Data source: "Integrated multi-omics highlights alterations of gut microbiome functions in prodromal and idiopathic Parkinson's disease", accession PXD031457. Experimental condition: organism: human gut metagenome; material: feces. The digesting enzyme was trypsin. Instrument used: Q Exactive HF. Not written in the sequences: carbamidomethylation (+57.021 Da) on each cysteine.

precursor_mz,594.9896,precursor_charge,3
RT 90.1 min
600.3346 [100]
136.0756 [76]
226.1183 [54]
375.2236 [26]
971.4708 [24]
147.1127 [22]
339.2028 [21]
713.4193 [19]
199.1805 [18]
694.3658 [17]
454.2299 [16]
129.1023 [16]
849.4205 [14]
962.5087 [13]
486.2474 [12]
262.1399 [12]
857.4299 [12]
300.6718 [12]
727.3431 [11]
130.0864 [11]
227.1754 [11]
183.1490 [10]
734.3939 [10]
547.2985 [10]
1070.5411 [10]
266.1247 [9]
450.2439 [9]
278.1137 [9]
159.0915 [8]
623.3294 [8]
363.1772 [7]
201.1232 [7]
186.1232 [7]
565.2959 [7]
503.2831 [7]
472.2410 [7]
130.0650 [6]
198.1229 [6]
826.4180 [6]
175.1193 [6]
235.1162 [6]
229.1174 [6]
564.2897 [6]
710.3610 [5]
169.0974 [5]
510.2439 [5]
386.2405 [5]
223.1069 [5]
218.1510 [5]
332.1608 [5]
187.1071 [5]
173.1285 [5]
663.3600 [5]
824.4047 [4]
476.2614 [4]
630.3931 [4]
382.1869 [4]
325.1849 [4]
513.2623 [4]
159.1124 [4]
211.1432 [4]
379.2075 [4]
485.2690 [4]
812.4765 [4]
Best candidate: FPHQLAYNVIPQIDK
Chance of being right: 0.99
Other contenders: none
Elemental formula: C84H127N21O22; Measured neutral mass: 1781.947 Da
Assigned peaks: 129.1023 [y1-H2O], 130.0864 [y1-NH3], 136.0756 [imm Y], 147.1127 [y1], 183.1490 [int(IP-CO)], 198.1229 [int(PQ-CO)], 201.1232 [int(ID-CO)], 211.1432 [int(IP)], 226.1183 [int(PQ)], 229.1174 [int(ID)], 262.1399 [y2], 266.1247 [int(HQ)], 278.1137 [int(YN)], 300.6718 [y5^2+], 339.2028 [int(IPQ)], 363.1772 [int(PHQ)], 375.2236 [y3], 379.2075 [int(HQL)], 382.1869 [b3], 450.2439 [int(HQLA)], 454.2299 [int(PQID)], 476.2614 [int(PHQL)], 485.2690 [y4-H2O], 503.2831 [y4], 510.2439 [b4], 547.2985 [int(PHQLA)], 600.3346 [y5], 623.3294 [b5], 694.3658 [b6], 710.3610 [int(PHQLAY)], 713.4193 [y6], 857.4299 [b7], 971.4708 [b8], 1070.5411 [b9]